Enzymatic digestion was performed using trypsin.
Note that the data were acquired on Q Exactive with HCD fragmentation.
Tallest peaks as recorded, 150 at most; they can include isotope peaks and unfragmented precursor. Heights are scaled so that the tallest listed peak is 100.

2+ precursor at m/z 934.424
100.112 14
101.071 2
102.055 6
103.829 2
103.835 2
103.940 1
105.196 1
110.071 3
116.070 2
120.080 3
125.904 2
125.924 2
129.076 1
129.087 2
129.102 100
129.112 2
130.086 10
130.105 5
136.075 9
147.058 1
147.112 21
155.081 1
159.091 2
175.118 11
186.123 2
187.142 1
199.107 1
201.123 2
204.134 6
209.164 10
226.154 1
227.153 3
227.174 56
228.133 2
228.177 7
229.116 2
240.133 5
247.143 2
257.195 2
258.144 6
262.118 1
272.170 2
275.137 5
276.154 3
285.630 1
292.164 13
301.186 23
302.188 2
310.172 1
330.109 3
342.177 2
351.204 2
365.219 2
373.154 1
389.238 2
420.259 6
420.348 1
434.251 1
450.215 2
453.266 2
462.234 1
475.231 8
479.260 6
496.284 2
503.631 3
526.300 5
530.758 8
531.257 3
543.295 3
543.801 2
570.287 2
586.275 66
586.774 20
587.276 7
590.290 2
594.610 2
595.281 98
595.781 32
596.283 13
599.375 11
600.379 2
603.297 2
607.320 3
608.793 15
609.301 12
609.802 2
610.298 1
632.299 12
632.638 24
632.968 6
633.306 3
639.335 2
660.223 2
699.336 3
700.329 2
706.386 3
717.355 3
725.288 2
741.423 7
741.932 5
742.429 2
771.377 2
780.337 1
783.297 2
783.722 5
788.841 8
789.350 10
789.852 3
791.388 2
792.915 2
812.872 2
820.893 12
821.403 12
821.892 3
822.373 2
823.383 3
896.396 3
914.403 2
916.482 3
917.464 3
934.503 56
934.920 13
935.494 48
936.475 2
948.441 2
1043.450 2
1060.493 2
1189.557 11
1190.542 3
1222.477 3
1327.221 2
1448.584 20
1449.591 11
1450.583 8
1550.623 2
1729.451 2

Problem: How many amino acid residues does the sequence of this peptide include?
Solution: 15 residues.

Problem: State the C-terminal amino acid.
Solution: Lysine, symbol K.

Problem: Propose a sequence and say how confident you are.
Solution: YKKPECQSDWQC[Propionamide]PGK
P(correct): 90%
Next best: -

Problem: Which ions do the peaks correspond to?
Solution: 147.112 y1, 204.134 y2, 301.186 y3, 475.231 y4, 603.297 y5, 1448.584 y12, 788.841 y13²⁺, 292.164 b2, 420.259 b3, 129.102 y1-H2O, 130.086 y1-NH3, 186.123 y2-H2O, 780.337 y13-NH3²⁺, 275.137 b2-NH3, 1550.623 b12-NH3, 330.109 int PEC, 660.223 int PECQSD, 101.071 immonium Q, 102.055 immonium E, 136.075 immonium Y, 159.091 immonium W, 130.105 y1-H2O 13C, 302.188 y3 13C, 789.350 y13²⁺ 13C, 789.852 y13²⁺ 13C2, 1449.591 y12 13C, 1450.583 y12 13C2

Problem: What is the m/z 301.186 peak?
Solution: m/z 301.186: y3, the last 3 residues (PGK), charge 1+.

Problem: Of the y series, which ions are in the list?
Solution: y1, y2, y3, y4, y5, y12 and y13.

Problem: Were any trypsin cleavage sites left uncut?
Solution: No cut occurred after K2, so the count is 1.

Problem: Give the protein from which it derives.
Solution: Antileukoproteinase (SLPI, P03973, Homo sapiens), residues 46 to 60.